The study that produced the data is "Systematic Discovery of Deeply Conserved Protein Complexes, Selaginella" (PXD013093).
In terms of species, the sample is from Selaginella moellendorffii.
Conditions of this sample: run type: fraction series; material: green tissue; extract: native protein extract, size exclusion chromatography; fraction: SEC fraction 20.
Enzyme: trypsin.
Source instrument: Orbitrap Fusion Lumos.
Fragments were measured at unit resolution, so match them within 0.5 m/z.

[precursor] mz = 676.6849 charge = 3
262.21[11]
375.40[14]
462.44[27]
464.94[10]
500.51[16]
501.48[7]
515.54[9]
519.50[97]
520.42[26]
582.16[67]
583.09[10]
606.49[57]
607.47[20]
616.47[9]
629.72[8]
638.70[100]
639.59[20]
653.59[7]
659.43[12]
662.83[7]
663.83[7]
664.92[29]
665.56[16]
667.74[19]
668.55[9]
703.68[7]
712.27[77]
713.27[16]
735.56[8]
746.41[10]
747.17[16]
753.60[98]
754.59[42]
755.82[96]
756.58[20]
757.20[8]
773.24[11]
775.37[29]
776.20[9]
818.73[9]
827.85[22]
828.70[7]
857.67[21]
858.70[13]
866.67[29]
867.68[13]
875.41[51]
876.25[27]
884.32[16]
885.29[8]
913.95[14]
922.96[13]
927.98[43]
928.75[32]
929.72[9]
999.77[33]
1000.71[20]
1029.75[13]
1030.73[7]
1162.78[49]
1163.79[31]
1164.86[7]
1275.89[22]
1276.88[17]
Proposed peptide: IANSTEAGLAAYLFSGSISR
Confidence: confident, 99%
Mods: none
Intensity explained: 74%
Cleavages seen: 12 of 19
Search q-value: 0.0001
Measured neutral mass: 2027.033 Da
Residues whose order the peaks leave open: I1-A2, N3-E6, A7-L9, S19-R20
What each peak is: {"262.21": "y2", "375.40": "y3", "462.44": "y4", "464.94": "b10++", "500.51": "b11++", "515.54": "y9++", "519.50": "y5", "520.42": "y5 isotope", "582.16": "b12++", "606.49": "y6", "607.47": "y6 isotope", "616.47": "b6", "629.72": "b13-H2O++", "638.70": "b13++", "712.27": "b14++", "735.56": "y7-H2O", "753.60": "y7", "754.59": "y7 isotope", "755.82": "b15++", "818.73": "b17-H2O++", "827.85": "b17++", "857.67": "b9", "858.70": "b9 isotope", "866.67": "y8", "867.68": "y8 isotope", "875.41": "b18-H2O++", "884.32": "b18++", "922.96": "y18++", "999.77": "b11", "1000.71": "b11 isotope", "1029.75": "y9", "1030.73": "y9 isotope", "1162.78": "b12", "1163.79": "b12 isotope", "1275.89": "b13", "1276.88": "b13 isotope"}